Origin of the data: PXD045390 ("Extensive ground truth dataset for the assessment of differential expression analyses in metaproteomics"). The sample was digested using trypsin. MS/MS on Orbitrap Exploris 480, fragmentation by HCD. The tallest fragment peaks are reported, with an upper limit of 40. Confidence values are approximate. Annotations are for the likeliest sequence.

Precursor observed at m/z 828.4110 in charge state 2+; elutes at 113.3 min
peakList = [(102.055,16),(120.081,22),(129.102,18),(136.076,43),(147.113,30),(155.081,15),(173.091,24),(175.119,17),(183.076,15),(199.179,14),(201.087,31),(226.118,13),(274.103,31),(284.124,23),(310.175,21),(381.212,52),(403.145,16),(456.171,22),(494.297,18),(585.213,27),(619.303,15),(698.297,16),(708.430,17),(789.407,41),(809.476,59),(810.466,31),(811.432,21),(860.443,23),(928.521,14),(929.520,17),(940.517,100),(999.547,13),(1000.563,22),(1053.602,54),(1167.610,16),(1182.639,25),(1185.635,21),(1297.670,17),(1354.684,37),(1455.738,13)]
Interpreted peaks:
940.517  y8
809.476  y7
1053.602  y9
381.212  y3
136.076  immonium Y
1354.684  y12
274.103  int(TGD)
201.087  b2
147.113  y1
585.213  b6-H2O
1182.639  y10
173.091  a2
284.124  b3-H2O
456.171  b5-H2O
310.175  y2
129.102  y1-H2O
494.297  y4
1297.670  y11
708.430  y6
403.145  int(TGDE)
102.055  a1
698.297  b7-H2O
183.076  b2-H2O
1455.738  y13
Interpretation: EATGDELMTTLIAYK (confidence 99%)
Mods: none
Molecular formula: C72H118N16O26S
Mass error: -3.0 ppm
Matched intensity: 70%
Backbone bonds with an ion: 12 of 14
Measured neutral mass: 1654.807 Da
Order taken from the database: E1-A2, T10-L11
Probable second peptide in the scan: GGADIFVHISAVQASGLAGLTENQK [z=3] - y5 619.303, y7 789.407, y8 860.443, b12 1167.610